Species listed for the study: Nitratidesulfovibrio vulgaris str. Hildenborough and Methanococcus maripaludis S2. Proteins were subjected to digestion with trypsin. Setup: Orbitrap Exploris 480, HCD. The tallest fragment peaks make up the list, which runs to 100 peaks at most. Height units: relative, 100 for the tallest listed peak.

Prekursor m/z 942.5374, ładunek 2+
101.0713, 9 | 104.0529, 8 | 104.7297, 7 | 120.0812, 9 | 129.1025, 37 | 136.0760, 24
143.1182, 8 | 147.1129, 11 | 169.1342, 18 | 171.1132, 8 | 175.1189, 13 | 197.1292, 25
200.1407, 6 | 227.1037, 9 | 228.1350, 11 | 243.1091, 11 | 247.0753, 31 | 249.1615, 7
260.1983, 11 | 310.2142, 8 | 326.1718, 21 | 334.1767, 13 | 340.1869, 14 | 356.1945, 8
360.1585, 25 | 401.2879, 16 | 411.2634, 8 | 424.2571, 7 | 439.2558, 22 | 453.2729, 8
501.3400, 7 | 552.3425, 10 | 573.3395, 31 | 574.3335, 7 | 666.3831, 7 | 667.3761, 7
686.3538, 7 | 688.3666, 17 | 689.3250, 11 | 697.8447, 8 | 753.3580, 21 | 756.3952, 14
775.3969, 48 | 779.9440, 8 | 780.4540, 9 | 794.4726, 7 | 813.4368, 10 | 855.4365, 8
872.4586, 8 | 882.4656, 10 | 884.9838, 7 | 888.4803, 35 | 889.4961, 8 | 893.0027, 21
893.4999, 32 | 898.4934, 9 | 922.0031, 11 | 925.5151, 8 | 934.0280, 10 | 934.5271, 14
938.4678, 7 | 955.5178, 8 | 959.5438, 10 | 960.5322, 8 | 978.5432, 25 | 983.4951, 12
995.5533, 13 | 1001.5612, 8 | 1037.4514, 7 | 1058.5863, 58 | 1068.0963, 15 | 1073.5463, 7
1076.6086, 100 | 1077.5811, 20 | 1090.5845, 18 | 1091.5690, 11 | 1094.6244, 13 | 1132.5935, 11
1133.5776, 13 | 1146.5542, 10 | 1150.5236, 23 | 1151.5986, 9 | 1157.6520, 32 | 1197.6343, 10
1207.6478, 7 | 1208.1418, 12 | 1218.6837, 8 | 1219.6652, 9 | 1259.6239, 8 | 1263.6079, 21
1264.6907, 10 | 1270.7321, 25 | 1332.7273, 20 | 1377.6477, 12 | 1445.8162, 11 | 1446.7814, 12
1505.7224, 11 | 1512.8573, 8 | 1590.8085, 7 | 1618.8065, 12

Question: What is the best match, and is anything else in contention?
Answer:
  VPEIINKMESELGALIK - 99%

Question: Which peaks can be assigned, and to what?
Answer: 104.0529 -> Imm-M, 129.1025 -> y1-H2O, 147.1129 -> y1, 169.1342 -> a2, 197.1292 -> b2, 260.1983 -> y2, 326.1718 -> b3, 411.2634 -> a4, 439.2558 -> b4, 501.3400 -> y5, 552.3425 -> b5, 666.3831 -> b6, 756.3952 -> b14++, 779.9440 -> y14++, 794.4726 -> b7, 893.0027 -> y16++, 893.4999 -> y16++ M+1, 925.5151 -> b8, 934.0280 -> parent-NH3++, 934.5271 -> parent-NH3++ M+1, 959.5438 -> y9, 1073.5463 -> y10-NH3, 1090.5845 -> y10, 1218.6837 -> y11, 1332.7273 -> y12, 1445.8162 -> y13

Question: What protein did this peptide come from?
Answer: A-type ATP synthase subunit A (atpA, Q6LYE7, Methanococcus maripaludis), residues 570 to 586.

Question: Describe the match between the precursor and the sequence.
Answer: Using the theoretical m/z of 942.5292, one obtains an error of +8.7 ppm.

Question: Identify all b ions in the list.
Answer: b2, b3, b4, b5, b6, b7, b8 and b14.

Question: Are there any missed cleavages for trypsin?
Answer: 1 skipped, after K7.